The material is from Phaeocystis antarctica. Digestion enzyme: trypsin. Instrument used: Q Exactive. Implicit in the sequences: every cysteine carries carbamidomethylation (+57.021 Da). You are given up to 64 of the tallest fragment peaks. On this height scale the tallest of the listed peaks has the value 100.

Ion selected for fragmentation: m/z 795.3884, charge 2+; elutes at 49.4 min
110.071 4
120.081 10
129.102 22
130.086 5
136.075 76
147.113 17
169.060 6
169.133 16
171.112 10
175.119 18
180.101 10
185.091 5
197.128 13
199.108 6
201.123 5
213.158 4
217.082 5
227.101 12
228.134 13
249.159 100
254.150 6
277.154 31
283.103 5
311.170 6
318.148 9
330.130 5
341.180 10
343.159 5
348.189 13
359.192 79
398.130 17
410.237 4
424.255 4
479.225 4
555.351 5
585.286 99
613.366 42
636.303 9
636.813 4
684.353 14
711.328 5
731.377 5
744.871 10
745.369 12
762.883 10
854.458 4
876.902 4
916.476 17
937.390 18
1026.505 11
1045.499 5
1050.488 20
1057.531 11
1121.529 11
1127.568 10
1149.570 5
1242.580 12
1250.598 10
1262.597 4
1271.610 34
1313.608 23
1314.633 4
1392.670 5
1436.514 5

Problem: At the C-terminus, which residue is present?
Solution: K = lysine.

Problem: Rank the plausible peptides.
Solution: YIADTGDGLVPEPDK (99%)

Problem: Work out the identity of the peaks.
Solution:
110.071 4 ?
120.081 10 ?
129.102 22 y1-H2O
130.086 5 y1-NH3
136.075 76 imm(Y)
147.113 17 y1
169.060 6 ?
169.133 16 internal VP-CO
171.112 10 internal GL
175.119 18 ?
180.101 10 ?
185.091 5 ?
197.128 13 internal VP
199.108 6 internal PE-CO
201.123 5 ?
213.158 4 internal LV
217.082 5 internal DT
227.101 12 internal PE
228.134 13 ?
249.159 100 a2
254.150 6 ?
277.154 31 b2
283.103 5 ?
311.170 6 ?
318.148 9 ?
330.130 5 ?
341.180 10 y3-H2O
343.159 5 internal GDGL
348.189 13 b3
359.192 79 y3
398.130 17 ?
410.237 4 ?
424.255 4 ?
479.225 4 ?
555.351 5 ?
585.286 99 y5
613.366 42 ?
636.303 9 ?
636.813 4 ?
684.353 14 y6
711.328 5 ?
731.377 5 ?
744.871 10 ?
745.369 12 ?
762.883 10 ?
854.458 4 y8
876.902 4 ?
916.476 17 ?
937.390 18 ?
1026.505 11 y10
1045.499 5 ?
1050.488 20 ?
1057.531 11 ?
1121.529 11 ?
1127.568 10 ?
1149.570 5 ?
1242.580 12 y12
1250.598 10 ?
1262.597 4 ?
1271.610 34 ?
1313.608 23 y13
1314.633 4 ?
1392.670 5 ?
1436.514 5 ?
Probable second peptide in the scan: AGVITVIGGGDTATACK, charge 2, m/z 795.91; its peaks: b3 228.13, y4 479.23, y11 1050.49, y13 1250.60